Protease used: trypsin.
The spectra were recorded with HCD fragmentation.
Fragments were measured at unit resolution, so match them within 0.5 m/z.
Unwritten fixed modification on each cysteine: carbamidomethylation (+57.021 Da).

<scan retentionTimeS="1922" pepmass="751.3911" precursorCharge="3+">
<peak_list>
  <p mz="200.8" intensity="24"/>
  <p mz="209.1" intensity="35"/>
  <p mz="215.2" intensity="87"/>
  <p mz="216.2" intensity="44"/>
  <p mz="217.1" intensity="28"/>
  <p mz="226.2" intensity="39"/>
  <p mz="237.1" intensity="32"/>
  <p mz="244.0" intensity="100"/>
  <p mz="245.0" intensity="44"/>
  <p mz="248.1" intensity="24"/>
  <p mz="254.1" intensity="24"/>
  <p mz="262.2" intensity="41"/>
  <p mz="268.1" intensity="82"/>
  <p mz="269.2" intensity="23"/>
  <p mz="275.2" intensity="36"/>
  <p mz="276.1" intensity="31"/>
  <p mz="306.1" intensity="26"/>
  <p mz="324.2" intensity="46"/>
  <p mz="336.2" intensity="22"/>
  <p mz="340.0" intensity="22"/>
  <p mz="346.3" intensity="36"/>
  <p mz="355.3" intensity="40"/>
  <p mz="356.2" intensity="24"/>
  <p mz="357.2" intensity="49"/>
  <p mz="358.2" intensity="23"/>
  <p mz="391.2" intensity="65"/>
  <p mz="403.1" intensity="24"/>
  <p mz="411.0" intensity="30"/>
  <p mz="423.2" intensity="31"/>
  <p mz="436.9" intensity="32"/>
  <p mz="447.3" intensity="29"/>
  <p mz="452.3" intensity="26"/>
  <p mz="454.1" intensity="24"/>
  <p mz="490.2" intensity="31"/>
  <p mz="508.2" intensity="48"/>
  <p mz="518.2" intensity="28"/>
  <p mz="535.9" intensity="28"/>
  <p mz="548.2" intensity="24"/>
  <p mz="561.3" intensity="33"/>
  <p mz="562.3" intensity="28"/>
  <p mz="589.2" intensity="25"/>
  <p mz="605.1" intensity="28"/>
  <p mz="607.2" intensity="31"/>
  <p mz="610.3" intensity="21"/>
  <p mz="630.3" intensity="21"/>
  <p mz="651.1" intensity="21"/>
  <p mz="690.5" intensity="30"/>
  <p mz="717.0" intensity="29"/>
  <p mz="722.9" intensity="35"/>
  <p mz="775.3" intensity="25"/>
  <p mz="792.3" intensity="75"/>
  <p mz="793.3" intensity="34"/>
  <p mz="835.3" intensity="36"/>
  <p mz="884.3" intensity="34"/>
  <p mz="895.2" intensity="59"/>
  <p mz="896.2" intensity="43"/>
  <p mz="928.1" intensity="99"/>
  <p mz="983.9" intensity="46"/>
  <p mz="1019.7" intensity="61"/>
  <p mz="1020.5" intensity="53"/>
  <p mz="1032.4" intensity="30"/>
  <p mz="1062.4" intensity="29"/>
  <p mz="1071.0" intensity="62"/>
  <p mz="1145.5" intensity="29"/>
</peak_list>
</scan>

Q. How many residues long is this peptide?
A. Its length is 20 residues.

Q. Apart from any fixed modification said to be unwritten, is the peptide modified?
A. Negative.

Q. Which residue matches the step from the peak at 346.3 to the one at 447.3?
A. The residue matching the gap of 101.0 is threonine (T), residue mass 101.0.

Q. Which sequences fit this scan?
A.
* ITALSVHVHDEEEPFTTAKK: 98%

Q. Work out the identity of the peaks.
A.
| m/z | ion |
|---|---|
| 215.2 | b2 |
| 275.2 | y2 |
| 346.3 | y3 |
| 447.3 | y4 |
| 548.2 | y5 |
| 775.3 | y7-NH3 |
| 884.3 | y15++ |
| 983.9 | y17++ |
| 1019.7 | y18++ |